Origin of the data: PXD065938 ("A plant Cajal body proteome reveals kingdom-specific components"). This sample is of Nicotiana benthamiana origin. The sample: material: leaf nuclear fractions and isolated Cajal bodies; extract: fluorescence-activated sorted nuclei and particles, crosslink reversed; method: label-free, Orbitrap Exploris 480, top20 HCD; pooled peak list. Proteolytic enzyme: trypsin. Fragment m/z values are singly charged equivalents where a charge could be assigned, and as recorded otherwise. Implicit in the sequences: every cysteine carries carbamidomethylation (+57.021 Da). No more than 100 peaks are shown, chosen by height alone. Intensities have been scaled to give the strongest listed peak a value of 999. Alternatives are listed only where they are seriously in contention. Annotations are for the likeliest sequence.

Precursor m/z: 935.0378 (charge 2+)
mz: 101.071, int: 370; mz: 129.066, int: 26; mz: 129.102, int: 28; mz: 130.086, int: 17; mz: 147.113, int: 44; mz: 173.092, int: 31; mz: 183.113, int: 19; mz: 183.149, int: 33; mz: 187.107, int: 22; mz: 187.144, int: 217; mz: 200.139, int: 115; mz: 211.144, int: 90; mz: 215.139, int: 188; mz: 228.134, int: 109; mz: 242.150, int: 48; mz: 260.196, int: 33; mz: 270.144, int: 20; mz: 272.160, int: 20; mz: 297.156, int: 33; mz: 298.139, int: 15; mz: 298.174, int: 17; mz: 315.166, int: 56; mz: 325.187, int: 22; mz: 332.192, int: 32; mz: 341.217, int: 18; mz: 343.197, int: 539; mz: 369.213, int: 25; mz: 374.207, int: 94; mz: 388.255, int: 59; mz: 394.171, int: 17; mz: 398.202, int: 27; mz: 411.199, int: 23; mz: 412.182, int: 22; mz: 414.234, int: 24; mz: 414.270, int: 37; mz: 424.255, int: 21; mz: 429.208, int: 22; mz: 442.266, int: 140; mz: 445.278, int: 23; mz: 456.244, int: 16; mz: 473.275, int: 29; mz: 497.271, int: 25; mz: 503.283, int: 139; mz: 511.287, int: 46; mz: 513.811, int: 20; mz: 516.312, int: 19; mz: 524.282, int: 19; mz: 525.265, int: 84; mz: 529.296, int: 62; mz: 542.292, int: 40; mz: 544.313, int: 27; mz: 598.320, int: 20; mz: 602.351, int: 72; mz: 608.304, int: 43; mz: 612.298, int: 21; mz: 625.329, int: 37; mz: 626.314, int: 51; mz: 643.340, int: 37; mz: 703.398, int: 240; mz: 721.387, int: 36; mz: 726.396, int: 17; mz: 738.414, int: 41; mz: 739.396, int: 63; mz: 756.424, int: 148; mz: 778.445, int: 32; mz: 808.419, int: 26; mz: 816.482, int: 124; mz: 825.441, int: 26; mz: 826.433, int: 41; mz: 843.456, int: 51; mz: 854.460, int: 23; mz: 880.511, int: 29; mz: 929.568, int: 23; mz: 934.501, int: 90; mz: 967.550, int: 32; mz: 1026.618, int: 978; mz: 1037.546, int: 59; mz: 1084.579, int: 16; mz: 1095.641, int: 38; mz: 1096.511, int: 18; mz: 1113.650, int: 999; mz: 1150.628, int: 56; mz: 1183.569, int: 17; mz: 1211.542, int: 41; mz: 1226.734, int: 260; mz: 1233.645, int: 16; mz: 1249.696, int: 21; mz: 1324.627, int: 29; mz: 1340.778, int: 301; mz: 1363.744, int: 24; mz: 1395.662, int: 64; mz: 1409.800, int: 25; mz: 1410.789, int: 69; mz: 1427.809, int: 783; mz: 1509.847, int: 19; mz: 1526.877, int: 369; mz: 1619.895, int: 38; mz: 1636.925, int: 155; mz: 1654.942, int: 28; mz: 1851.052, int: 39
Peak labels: [(147.113, "y1+"), (260.196, "y2+"), (388.255, "y3+"), (503.283, "y4+"), (602.351, "y5+"), (703.398, "y6+"), (816.482, "y7+"), (929.568, "y8+"), (1026.618, "y9+"), (513.811, "y9++"), (1113.650, "y10+"), (1226.734, "y11+"), (1340.778, "y12+"), (1427.809, "y13+"), (1526.877, "y14+"), (1654.942, "y15+"), (215.139, "b2+"), (343.197, "b3+"), (442.266, "b4+"), (529.296, "b5+"), (643.340, "b6+"), (756.424, "b7+"), (843.456, "b8+"), (129.102, "y1-H2O+"), (130.086, "y1-NH3+"), (1095.641, "y10-H2O+"), (1409.800, "y13-H2O+"), (1410.789, "y13-NH3+"), (1509.847, "y14-NH3+"), (1636.925, "y15-H2O+"), (325.187, "b3-H2O+"), (424.255, "b4-H2O+"), (511.287, "b5-H2O+"), (625.329, "b6-H2O+"), (626.314, "b6-NH3+"), (738.414, "b7-H2O+"), (739.396, "b7-NH3+"), (825.441, "b8-H2O+"), (826.433, "b8-NH3+"), (187.144, "a2+"), (414.270, "a4+"), (183.149, "internal-PL-CO"), (187.107, "internal-VS"), (200.139, "internal-QV-CO"), (211.144, "internal-PL"), (228.134, "internal-QV"), (242.150, "internal-LQ"), (297.156, "internal-QVS-H2O"), (298.174, "internal-LSP"), (315.166, "internal-QVS"), (341.217, "internal-LQV"), (414.234, "internal-VSNL"), (429.208, "internal-QVSN"), (456.244, "internal-VDQL"), (101.071, "imm(Q)")]
Candidate: TLQVSNLSPLLTVDQLK
Est. probability: 99%
Alternatives: none
PTMs: none
Molecular formula: C83H145N21O27
Cleavages seen: 15 of 16
Measured neutral mass: 1868.061 Da
Residues the ladder does not order: T1-L2